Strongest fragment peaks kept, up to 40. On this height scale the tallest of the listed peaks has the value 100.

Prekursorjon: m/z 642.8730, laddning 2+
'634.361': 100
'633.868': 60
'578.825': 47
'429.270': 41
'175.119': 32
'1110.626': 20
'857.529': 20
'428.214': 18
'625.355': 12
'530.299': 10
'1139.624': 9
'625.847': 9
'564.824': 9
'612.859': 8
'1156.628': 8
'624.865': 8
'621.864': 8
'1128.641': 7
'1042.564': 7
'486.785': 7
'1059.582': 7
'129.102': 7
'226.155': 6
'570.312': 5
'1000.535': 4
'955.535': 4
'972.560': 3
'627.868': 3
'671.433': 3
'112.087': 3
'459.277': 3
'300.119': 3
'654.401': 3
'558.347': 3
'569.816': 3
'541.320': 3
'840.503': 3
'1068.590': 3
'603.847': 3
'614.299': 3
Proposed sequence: KPSDSVIVQRR
Confidence in the match: 99%
Theoretical neutral mass: 1283.7310 Da
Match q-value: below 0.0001
Source protein: Large ribosomal subunit protein uL2 (rplB, B2UMT7)
Position in protein: 265-275
Precursor neutral mass: 1283.731 Da
Residues the ladder does not order: S5-V6, Q9-R10
Fragment matches: {"112.087": "imm R-NH3", "175.119": "y(1)", "226.155": "b(2)", "300.119": "PSD internal", "428.214": "b(4)", "429.270": "y(7)^2", "459.277": "y(3)", "486.785": "y(8)^2", "530.299": "y(9)^2", "541.320": "y(4)-NH3", "558.347": "y(4)", "569.816": "y(10)-H2O^2", "570.312": "y(10)-NH3^2", "578.825": "y(10)^2", "633.868": "parent-H2O^2", "634.361": "parent-NH3^2", "654.401": "y(5)-NH3", "671.433": "y(5)", "840.503": "y(7)-NH3", "857.529": "y(7)", "955.535": "y(8)-NH3", "972.560": "y(8)", "1042.564": "y(9)-NH3", "1059.582": "y(9)", "1110.626": "b(10)", "1139.624": "y(10)-NH3"}

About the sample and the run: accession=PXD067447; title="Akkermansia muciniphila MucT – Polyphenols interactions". Taxonomy: Akkermansia muciniphila ATCC BAA-835. Experimental condition: strain: MucT (ATCC BAA-835); material: cells; medium: basal medium; treatment: vehicle control; time: 12 h. The enzyme used for digestion was trypsin. The measurements used Orbitrap Exploris 480 as the mass spectrometer and HCD for fragmentation.